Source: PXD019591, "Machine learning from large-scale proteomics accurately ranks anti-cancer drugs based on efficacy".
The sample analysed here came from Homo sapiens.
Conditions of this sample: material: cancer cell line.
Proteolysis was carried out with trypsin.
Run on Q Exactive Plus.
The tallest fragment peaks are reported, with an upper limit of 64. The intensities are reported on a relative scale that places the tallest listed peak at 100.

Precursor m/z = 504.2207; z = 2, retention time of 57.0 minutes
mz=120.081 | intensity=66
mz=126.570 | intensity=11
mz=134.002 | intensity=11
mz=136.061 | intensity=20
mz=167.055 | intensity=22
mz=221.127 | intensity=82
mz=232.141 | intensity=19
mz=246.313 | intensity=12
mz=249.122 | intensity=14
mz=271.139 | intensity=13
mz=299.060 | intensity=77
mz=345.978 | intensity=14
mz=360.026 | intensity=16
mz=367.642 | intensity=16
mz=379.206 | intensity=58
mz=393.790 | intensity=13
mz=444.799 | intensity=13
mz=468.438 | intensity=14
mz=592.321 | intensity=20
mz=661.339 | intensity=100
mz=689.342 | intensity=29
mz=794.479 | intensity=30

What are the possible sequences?
TFS(+79.97)NVFGR (confidence 99%)

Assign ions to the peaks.
661.339 y6-H3PO4
221.127 a2
120.081 immonium F
379.206 y3
592.321 y5
232.141 y2
249.122 b2

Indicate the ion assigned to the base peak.
At m/z 661.339: y6-H3PO4, corresponding to the last 6 residues (SNVFGR), charge 1+ after loss of phosphoric acid.

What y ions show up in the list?
y2, y3 and y5.

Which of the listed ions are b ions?
b2.